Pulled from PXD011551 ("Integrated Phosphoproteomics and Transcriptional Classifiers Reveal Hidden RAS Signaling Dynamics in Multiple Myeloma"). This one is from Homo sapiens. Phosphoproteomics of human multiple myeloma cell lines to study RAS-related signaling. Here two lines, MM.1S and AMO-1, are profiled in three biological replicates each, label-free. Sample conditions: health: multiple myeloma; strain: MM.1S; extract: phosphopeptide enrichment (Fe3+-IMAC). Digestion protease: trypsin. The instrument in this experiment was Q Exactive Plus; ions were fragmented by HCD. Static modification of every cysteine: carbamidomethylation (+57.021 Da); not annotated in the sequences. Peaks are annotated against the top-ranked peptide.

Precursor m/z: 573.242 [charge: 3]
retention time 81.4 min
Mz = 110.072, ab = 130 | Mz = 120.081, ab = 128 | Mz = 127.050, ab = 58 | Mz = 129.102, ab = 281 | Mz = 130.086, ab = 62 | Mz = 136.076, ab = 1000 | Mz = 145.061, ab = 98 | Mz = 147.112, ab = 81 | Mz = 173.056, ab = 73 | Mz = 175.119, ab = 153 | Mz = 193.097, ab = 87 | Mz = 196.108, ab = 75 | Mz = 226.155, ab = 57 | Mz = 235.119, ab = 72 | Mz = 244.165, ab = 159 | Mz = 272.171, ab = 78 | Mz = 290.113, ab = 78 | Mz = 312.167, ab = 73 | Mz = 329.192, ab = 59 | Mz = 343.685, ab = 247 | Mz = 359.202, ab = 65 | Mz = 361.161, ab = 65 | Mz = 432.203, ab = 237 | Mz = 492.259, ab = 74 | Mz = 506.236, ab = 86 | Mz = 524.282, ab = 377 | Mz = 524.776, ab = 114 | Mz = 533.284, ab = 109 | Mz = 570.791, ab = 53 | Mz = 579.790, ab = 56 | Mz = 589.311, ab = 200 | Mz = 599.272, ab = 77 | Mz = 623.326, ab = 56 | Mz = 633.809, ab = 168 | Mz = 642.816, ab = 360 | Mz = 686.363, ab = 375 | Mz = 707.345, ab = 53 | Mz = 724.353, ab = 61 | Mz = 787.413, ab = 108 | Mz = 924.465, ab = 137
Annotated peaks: 110.072: Imm-H, 136.076: Imm-Y, 145.061: a(2), 173.056: b(2), 175.119: y(1), 235.119: PH internal, 272.171: y(2), 312.167: y(3)-NH3, 329.192: y(3), 343.685: y(6)++, 492.259: y(4), 570.791: y(10)-H2O++, 579.790: y(10)++, 589.311: y(5), 642.816: y(12)-H3PO4++, 686.363: y(6), 724.353: y(13)-H3PO4++, 787.413: y(7), 924.465: y(8)
Best candidate: DGYGS(+79.97)PHHTPPYGPR 99%
Monoisotopic mass: 1716.7046 Da
Bonds covered: 10 of 14
Protein's organism: Homo sapiens
Residues whose order the peaks leave open: D1-G2, Y3-S5, P6-H7